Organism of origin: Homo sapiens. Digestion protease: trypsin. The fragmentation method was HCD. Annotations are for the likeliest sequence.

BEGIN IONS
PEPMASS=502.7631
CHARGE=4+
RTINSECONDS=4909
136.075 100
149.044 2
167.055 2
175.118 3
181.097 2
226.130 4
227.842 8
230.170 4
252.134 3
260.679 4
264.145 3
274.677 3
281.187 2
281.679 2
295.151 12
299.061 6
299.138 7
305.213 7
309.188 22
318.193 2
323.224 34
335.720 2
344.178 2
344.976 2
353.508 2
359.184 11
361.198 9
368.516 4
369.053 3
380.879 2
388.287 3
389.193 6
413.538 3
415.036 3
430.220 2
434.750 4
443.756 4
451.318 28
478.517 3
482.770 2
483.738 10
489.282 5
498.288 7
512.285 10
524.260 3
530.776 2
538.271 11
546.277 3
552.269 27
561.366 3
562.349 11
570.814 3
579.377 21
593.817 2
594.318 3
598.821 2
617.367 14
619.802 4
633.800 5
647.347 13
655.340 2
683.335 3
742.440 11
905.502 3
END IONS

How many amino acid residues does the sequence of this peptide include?
The peptide has 11 residues.

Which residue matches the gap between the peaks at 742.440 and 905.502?
The interval measures 163.062 and matches tyrosine (Y), residue mass 163.063.

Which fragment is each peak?
136.075: Imm-Y
252.134: int PPG
274.677: b2^2+
281.679: y2-NH3^2+
305.213: intact tag
309.188: b3-H3PO4^2+
368.516: b7^3+
389.193: int PPGH
434.750: b6-H3PO4^2+
451.318: y1
483.738: b6^2+
552.269: b7^2+
561.366: y2-H2O
562.349: y2-NH3
579.377: y2
598.821: y7^2+
617.367: b3-H3PO4
633.800: b8^2+
647.347: y8^2+
742.440: y3
905.502: y4

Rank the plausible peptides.
1. [TMTpro]-RSS[Phospho]PPGHYYQK[TMTpro] 95%

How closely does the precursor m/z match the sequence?
Calculated m/z 502.7629 implies an error of +0.4 ppm.

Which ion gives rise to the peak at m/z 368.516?
m/z: 368.516 | Ion: b7^3+ | Description: the first 7 residues (RSSPPGH), charge 3+